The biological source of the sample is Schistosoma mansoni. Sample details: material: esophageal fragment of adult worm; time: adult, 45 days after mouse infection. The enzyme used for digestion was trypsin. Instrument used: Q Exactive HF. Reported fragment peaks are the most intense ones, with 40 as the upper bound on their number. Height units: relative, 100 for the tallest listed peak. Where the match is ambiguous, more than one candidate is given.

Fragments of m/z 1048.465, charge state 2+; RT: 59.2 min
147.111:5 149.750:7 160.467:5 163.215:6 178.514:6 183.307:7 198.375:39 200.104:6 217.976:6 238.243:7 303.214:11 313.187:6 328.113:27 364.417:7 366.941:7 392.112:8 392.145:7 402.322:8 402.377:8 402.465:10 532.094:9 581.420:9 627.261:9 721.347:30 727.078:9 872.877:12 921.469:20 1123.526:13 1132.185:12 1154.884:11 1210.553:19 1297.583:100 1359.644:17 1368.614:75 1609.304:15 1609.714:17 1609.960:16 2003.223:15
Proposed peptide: DATPDDLASSSDTVC[+57.0215]IIC[+57.0215]R
Estimated probability: 0.90
Molecular formula: C83H138N24O35S2
Monoisotopic mass: 2094.9198 Da
From protein: RING-type E3 ubiquitin transferase (A0A3Q0KQU2)
Location: 277-295
Assignments: 721.347 is y5, 921.469 is y7 +TV, 1123.526 is y9 +SD, 1210.553 is y10 +S, 1297.583 is y11 +S, 1368.614 is y12 +A, 328.113 is internal PDD